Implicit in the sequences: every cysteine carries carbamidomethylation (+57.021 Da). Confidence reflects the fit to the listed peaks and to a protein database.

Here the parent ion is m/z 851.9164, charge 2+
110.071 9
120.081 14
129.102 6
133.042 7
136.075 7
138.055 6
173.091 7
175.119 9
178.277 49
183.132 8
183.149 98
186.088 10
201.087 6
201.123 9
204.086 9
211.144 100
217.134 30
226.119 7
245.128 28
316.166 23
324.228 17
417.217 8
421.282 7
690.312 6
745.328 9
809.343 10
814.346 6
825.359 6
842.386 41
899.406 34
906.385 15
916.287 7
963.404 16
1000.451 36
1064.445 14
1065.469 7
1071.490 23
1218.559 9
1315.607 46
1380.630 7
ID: PLLPFATGPPTECM[Oxidation]R [probable, 90%]
Theoretical neutral mass: 1701.8218 Da; Intensity explained: 69%; Protein: Peroxidasin homolog (PXDN, Q92626); Residues: 947-961; Protein's organism: Homo sapiens; Neutral mass: 1701.818 Da
Ion assignments:
120.081: imm. F
133.042: imm. C(cam)
175.119: y1+
183.149: a2+
211.144: b2+
316.166: int PFA
324.228: b3+
417.217: int PFAT
421.282: b4+
690.312: y12++
745.328: y6-CH4SO+
842.386: y7-CH4SO+
899.406: y8-CH4SO+
906.385: y7+
963.404: y8+
1000.451: y9-CH4SO+
1064.445: y9+
1071.490: y10-CH4SO+
1218.559: y11-CH4SO+
1315.607: y12-CH4SO+

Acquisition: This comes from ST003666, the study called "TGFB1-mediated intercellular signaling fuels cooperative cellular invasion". The sample comes from Homo sapiens. The sample: material: conditioned medium; strain: follower subpopulation. Protease: trypsin. Peptides were fragmented with HCD and the spectra were recorded on Thermo Orbitrap Fusion Lumos Tribrid.